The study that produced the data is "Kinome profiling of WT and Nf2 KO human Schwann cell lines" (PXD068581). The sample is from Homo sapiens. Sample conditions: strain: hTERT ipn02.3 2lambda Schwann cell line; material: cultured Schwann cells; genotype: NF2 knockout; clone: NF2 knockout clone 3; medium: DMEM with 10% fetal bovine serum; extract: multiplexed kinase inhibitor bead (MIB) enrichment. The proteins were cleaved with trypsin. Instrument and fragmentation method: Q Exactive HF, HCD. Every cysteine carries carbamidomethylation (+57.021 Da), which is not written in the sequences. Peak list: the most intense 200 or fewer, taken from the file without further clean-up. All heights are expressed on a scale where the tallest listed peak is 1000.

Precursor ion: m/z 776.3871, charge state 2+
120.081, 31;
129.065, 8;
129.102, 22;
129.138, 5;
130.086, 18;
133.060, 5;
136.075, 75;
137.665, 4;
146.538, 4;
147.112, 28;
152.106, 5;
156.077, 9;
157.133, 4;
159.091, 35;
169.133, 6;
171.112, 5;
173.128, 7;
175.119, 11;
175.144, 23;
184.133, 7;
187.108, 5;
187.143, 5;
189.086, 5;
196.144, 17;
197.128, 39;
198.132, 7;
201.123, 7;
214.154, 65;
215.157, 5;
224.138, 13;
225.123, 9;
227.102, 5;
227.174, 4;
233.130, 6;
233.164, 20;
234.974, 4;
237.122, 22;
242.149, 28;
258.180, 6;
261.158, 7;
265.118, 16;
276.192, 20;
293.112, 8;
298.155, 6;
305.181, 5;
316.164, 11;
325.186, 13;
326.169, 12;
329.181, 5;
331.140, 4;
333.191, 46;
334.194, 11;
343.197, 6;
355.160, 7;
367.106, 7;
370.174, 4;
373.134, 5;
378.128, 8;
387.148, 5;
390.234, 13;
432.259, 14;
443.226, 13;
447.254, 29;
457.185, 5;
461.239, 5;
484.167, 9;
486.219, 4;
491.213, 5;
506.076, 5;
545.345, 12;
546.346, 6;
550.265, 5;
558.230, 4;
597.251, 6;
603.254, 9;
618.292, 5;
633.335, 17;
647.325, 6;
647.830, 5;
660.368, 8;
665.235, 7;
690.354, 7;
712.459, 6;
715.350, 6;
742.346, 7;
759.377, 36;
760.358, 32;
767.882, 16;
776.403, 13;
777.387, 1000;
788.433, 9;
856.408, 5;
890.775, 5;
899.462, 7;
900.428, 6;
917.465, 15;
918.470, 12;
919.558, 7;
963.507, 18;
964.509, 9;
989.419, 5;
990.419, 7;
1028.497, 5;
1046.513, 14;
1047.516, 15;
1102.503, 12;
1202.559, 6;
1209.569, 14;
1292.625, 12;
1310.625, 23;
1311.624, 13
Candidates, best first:
1) QLTYEEQDLVWK, very high
Mods: none; Chemical formula: C71H106N16O23; Error: -1.3 ppm; Intensity explained: 28%; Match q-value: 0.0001; Residues whose order the peaks leave open: Q1-L2
Assignments:
* 147.112 = y1 +K
* 333.191 = y2 +W
* 432.259 = y3 +V
* 545.345 = y4 +L
* 660.368 = y5 +D
* 788.433 = y6 +Q
* 917.465 = y7 +E
* 1046.513 = y8 +E
* 1209.569 = y9 +Y
* 1310.625 = y10 +T
* 242.149 = b2 +QL
* 343.197 = b3 +T
* 129.102 = y1-H2O
* 130.086 = y1-NH3
* 316.164 = y2-NH3
* 899.462 = y7-H2O
* 1028.497 = y8-H2O
* 1292.625 = y10-H2O
* 224.138 = b2-H2O
* 225.123 = b2-NH3
* 325.186 = b3-H2O
* 326.169 = b3-NH3
* 989.419 = b8-H2O
* 1102.503 = b9-H2O
* 1202.559 = b10-NH3
* 214.154 = a2
* 237.122 = TY-CO internal
* 265.118 = TY internal
* 293.112 = YE internal
* 373.134 = EQD internal
* 387.148 = EEQ internal
* 486.219 = EQDL internal
* 136.075 = Imm-Y
* 159.091 = Imm-W
* 215.157 = a2 13C
* 334.194 = y2 13C
* 546.346 = y4 13C
* 918.470 = y7 13C
* 1047.516 = y8 13C
* 1311.624 = y10 13C